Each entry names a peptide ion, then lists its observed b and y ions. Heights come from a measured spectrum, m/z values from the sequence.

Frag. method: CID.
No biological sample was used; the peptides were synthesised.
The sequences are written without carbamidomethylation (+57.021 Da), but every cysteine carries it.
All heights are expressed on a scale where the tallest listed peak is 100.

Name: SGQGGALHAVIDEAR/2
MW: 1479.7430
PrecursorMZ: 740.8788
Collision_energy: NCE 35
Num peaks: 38
246.156 16 y2
273.119 2 b3
330.141 3 b4
354.675 2 b8++
375.199 38 y3
387.162 1 b5
390.193 5 b9++
439.728 2 b10++
455.741 7 y8++
458.199 8 b6
490.226 28 y4
496.270 2 b11++
512.283 24 y9++
547.801 2 y10++
553.783 9 b12++
571.283 8 b7
576.312 16 y11++
603.310 72 y5
604.823 51 y12++
618.304 5 b13++
653.823 9 b14++
668.852 15 y13++
697.363 21 y14++
702.378 46 y6
708.342 41 b8
773.415 82 y7
779.379 29 b9
878.448 39 b10
910.474 100 y8
991.532 29 b11
1023.558 91 y9
1094.595 6 y10
1106.559 52 b12
1151.617 9 y11
1208.638 15 y12
1235.601 27 b13
1306.639 15 b14
1336.697 1 y13

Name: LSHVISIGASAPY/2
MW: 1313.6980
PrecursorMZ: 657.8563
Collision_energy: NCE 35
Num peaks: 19
279.134 100 y2
350.171 8 y3
375.729 2 b7++
437.203 5 y4
508.240 1 y5
518.793 2 b11++
550.335 14 b5
557.798 4 y11++
565.262 12 y6
567.319 16 b12++
601.314 2 y12++
637.367 4 b6
678.346 4 y7
750.451 15 b7
765.378 10 y8
807.472 4 b8
878.462 22 y9
965.541 14 b10
1036.579 58 b11

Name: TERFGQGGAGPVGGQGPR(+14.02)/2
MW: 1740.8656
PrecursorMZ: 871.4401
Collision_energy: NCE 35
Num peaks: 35
286.187 1 y2
343.209 3 y3
387.199 4 b3
455.249 1 y10++
471.267 1 y4
528.289 3 y5
534.267 1 b4
585.310 8 y6
591.289 3 b5
604.810 1 y14++
678.344 1 y15++
684.379 3 y7
719.347 7 b6
728.850 4 b16++
756.395 100 y16++
776.369 4 b7
777.376 3 b17++
781.432 8 y8
820.916 5 y17++
833.390 5 b8
838.453 21 y9
904.427 6 b9
909.490 6 y10
961.449 7 b10
966.512 8 y11
1023.533 16 y12
1151.592 3 y13
1157.570 12 b12
1208.613 10 y14
1214.591 5 b13
1271.613 5 b14
1355.682 12 y15
1399.671 9 b15
1456.693 8 b16
1553.745 2 b17

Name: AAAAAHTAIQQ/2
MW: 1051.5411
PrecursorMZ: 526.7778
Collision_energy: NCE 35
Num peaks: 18
214.119 2 b3
275.135 31 y2
285.156 2 b4
356.193 2 b5
388.219 13 y3
389.714 2 b9++
453.743 20 b10++
455.741 8 y9++
493.252 4 b6
560.304 4 y5
594.299 2 b7
665.337 20 b8
697.363 3 y6
768.400 5 y7
778.421 100 b9
839.437 4 y8
906.479 100 b10
910.474 2 y9

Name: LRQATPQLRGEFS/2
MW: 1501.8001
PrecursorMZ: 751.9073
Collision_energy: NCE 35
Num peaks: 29
253.118 28 y2
270.192 18 b2
334.198 2 b6++
382.161 3 y3
398.251 9 b3
418.717 2 y7++
439.182 4 y4
454.769 6 b8++
467.243 3 y8++
469.288 7 b4
517.767 4 y9++
532.820 33 b9++
553.285 13 y10++
561.331 12 b10++
570.336 36 b5
595.283 13 y5
617.315 17 y11++
625.852 76 b11++
667.389 7 b6
695.365 12 y12++
699.386 100 b12++
708.367 88 y6
795.447 18 b7
836.426 3 y7
908.531 18 b8
933.479 78 y8
1034.526 24 y9
1105.564 27 y10
1233.622 50 y11

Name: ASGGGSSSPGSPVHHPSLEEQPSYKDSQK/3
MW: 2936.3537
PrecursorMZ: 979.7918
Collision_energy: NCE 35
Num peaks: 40
362.203 7 y3
477.230 4 y4
540.770 1 y9++
591.237 3 b8
605.325 3 y5
651.795 3 b15++
688.290 1 b9
726.354 2 y12++
743.837 1 b17++
745.311 2 b10
768.389 4 y6
769.870 2 y13++
800.379 4 b18++
818.397 32 y14++
832.343 3 b11
855.421 1 y7
864.900 5 b19++
886.926 14 y15++
929.396 10 b12
952.473 25 y8
955.456 12 y16++
993.451 10 b21++
1028.464 2 b13
1053.516 25 y18++
1080.532 4 y9
1097.032 5 y19++
1125.543 9 y20++
1165.523 21 b14
1174.069 100 y21++
1209.575 11 y10
1217.585 25 y22++
1231.073 1 b25++
1261.101 15 y23++
1302.582 14 b15
1304.617 11 y24++
1333.128 3 y25++
1338.617 3 y11
1390.150 3 y27++
1396.131 2 b28++
1635.786 3 y14

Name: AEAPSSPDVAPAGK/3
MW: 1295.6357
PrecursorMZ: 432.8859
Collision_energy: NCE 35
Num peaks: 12
186.616 1 y4++
201.087 2 b2
272.124 2 b3
369.177 3 b4
372.224 5 y4
377.708 14 y8++
421.224 100 y9++
443.261 4 y5
542.330 3 y6
543.241 3 b6
548.785 5 y12++
657.357 1 y7

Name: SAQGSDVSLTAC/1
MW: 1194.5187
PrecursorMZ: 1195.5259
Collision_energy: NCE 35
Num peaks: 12
546.215 5 b6
551.249 9 y5
645.284 39 b7
650.318 11 y6
732.316 25 b8
765.345 5 y7
845.400 60 b9
852.377 4 y8
909.398 14 y9
946.448 96 b10
1017.485 100 b11
1037.457 33 y10

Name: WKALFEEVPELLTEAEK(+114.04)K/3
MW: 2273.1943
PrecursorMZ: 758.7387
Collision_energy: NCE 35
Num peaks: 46
295.169 1 y4++
315.182 8 b2
359.690 1 y5++
386.219 4 b3
388.211 1 b6++
389.251 17 y2
410.214 3 y6++
452.732 3 b7++
466.756 7 y7++
499.303 6 b4
502.266 4 b8++
518.293 17 y3
523.298 5 y8++
550.792 2 b9++
587.819 2 y9++
589.330 38 y4
615.314 5 b10++
636.346 100 y10++
646.371 8 b5
671.856 11 b11++
685.880 8 y11++
718.373 39 y5
728.398 18 b12++
750.401 18 y12++
775.414 6 b6
778.922 5 b13++
814.923 7 y13++
819.421 69 y6
843.443 8 b14++
878.961 4 b15++
888.457 13 y14++
904.456 14 b7
932.505 25 y7
943.483 14 b16++
944.999 10 y15++
980.517 61 y16++
1003.525 60 b8
1044.565 4 y17++
1045.589 12 y8
1064.552 21 b17++
1174.631 2 y9
1229.620 4 b10
1271.684 24 y10
1342.704 5 b11
1370.753 2 y11
1455.788 3 b12

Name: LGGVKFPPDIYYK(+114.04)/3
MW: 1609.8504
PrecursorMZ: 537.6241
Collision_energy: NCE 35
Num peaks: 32
171.113 4 b2
212.613 2 y2++
228.134 5 b3
261.156 32 y1
294.145 14 y3++
301.687 1 b6++
327.203 10 b4
350.687 19 y4++
398.739 12 b8++
408.200 4 y5++
424.219 78 y2
455.298 16 b5
456.253 27 b9++
456.727 22 y6++
505.253 19 y7++
512.795 100 b10++
578.787 5 y8++
587.282 62 y3
594.327 56 b11++
602.366 24 b6
642.835 17 y9++
675.858 31 b12++
692.369 8 y10++
699.419 15 b7
700.366 26 y4
720.880 45 y11++
749.390 42 y12++
815.393 11 y5
911.499 25 b9
912.446 18 y6
1024.583 20 b10
1187.646 2 b11

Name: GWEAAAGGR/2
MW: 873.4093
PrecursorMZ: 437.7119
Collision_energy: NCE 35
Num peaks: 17
175.119 2 y1
216.122 23 y5++
232.140 12 y2
244.108 100 b2
289.162 81 y3
316.162 3 y7++
360.199 74 y4
373.151 43 b3
409.201 2 y8++
431.236 49 y5
444.188 9 b4
502.273 84 y6
515.225 57 b5
586.262 70 b6
631.316 98 y7
643.283 10 b7
700.305 2 b8

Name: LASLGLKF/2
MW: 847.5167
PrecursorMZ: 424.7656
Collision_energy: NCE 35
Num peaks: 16
166.086 27 y1
185.128 36 b2
272.160 8 b3
294.181 13 y2
332.705 5 y6++
342.226 7 b7++
368.224 4 y7++
385.245 7 b4
407.265 14 y3
442.266 3 b5
464.287 45 y4
555.350 15 b6
577.371 11 y5
664.403 100 y6
683.445 38 b7
735.440 10 y7

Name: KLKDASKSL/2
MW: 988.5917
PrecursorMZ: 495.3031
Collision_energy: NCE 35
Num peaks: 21
219.134 24 y2
242.186 10 b2
243.158 6 b4++
278.676 2 b5++
322.192 2 b6++
347.229 9 y3
370.281 11 b3
374.714 2 y7++
386.240 90 b7++
429.756 100 b8++
431.256 14 y8++
434.261 6 y4
485.308 80 b4
505.298 14 y5
556.345 6 b5
620.325 22 y6
643.377 18 b6
748.420 33 y7
771.472 42 b7
858.504 9 b8
861.504 28 y8